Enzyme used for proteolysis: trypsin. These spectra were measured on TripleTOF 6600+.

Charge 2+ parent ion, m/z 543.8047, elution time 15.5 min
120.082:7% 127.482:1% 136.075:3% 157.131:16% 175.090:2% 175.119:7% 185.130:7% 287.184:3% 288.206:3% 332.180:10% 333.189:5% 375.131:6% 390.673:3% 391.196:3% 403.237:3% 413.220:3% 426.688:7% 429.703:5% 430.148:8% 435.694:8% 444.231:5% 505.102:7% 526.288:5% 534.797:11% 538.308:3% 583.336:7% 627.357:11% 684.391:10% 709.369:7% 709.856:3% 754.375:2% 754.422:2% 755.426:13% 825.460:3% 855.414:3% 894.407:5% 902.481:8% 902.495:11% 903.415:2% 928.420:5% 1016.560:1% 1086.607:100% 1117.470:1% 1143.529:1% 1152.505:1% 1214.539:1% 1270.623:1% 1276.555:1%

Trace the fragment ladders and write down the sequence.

The neutral mass of the precursor (m/z 543.8047, 2+) is 1085.595 Da.

In the y series, reading runs from the C-terminus and begins at water plus a proton (19.018):
y1 175.119: +156.101 = R
y3 333.189: +158.070 = a gap that fits A + S, or G + T (order open)
y5 583.336: +250.147 = a gap that fits H + L/I (order open)
y6 684.391: +101.055 = T
y7 755.426: +71.035 = A
y8 902.481: +147.055 = F
Remainder from the last y ion to MH+: 184.12 = a gap that fits A + L/I (order open)

Start at 1.007 (a proton) and follow the b series from the N-terminus:
b2 185.130: +184.123 = a gap that fits A + L/I (order open)
b4 403.237: +218.107 = a gap that fits A + F (order open)
b? 754.422: +351.185 = residues not identified by this step
b? 825.460: +71.038 = A
How far from the last b ion to MH+ minus water? 243.13 = a gap that fits D + K, or R + S (order open)

Joining the ladders at b 825.460 and y 175.119: 87.03 = S

Reading, N- to C-terminus: {184.123}FAT{250.147}ASR (unresolved stretches are given as masses).

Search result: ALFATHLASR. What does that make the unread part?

The gap of 184.123 is AL, calculated 184.121.
The gap of 250.147 is HL, calculated 250.143.
The peptide's calculated mass is 1085.598 Da.

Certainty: 0.99
Explained peaks: y1 = 175.119, y3 = 333.189, y5 = 583.336, y6 = 684.391, y7 = 755.426, y8 = 902.481, b2 = 185.130, b4 = 403.237, b7 = 754.422, b8 = 825.460, a2 = 157.131, p-H2O++ = 534.797, p = 1086.607, Imm-F = 120.082